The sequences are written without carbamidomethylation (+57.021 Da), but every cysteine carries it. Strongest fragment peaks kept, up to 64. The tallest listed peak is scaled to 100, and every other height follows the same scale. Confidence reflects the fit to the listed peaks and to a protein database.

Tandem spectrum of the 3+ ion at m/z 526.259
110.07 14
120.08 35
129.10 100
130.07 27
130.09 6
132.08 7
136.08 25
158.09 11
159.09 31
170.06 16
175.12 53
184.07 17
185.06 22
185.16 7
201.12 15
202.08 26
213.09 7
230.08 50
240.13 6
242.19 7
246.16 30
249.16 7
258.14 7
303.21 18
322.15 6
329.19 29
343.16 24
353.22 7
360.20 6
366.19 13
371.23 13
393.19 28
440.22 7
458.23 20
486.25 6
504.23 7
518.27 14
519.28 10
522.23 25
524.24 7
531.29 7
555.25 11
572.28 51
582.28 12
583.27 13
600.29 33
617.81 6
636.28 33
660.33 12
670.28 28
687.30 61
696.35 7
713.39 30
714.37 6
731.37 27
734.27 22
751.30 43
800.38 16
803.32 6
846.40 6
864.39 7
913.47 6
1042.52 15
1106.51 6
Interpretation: NDIKELLDNEM(ox)AR
P(correct): 0.99
Modifications: oxidation on M11
Elemental formula: C64H109N19O25S
Calculated monoisotopic mass: 1575.7563 Da
Intensity explained: 55%
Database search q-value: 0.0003
Taxon: Dreissena polymorpha
Peak annotations: y1-17 158.09; y1 175.12; a2 202.08; b2 230.08; y2 246.16; y3-64 329.19; b3 343.16; int IKE-18 353.22; int IKE 371.23; y3 393.19; y4-64 458.23; int DIKE 486.25; y4-18 504.23; y4 522.23; y5-64 572.28; b5-18 582.28; b5 600.29; y10^2+ 617.81; y5 636.28; y6-64 687.30; b6-17 696.35; b6 713.39; y6-17 734.27; y6 751.30; y7-64 800.38; y7 864.39; y8-64 913.47; y9-64 1042.52; y9 1106.51

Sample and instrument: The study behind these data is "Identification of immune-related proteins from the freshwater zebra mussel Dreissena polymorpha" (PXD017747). Sample: Dreissena polymorpha. enzyme=trypsin. Acquired on Q Exactive HF.